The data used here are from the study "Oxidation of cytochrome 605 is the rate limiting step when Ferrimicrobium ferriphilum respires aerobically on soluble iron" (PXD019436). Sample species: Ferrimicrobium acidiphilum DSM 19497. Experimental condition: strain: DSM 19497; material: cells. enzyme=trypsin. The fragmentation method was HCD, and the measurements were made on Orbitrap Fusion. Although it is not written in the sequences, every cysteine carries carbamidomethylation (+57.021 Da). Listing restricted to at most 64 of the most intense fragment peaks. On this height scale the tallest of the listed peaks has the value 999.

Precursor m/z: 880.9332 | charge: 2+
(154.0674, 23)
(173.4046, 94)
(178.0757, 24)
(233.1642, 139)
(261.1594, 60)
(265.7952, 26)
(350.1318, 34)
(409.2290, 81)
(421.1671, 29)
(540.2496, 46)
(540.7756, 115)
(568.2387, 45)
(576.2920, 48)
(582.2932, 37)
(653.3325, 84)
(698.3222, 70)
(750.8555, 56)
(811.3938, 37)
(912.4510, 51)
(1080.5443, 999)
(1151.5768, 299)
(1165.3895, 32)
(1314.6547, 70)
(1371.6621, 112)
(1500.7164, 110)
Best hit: FIEGYAPATLSSDHPR, very high
Modifications: none; Calculated mass: 1759.8529 Da; Error: -0.6 ppm; Explained intensity: 82%; Protein's organism: Ferrimicrobium acidiphilum; Order not fixed by the main ion series: F1-I2, P7-A8, T9-L10, S11-D13, H14-R16
Annotated peaks: 409.2290 [y3], 698.3222 [y6], 912.4510 [y8], 1080.5443 [y10], 540.7756 [y10++], 1151.5768 [y11], 576.2920 [y11++], 1314.6547 [y12], 1371.6621 [y13], 1500.7164 [y14], 750.8555 [y14++], 261.1594 [b2], 233.1642 [a2], 350.1318 [EGY internal]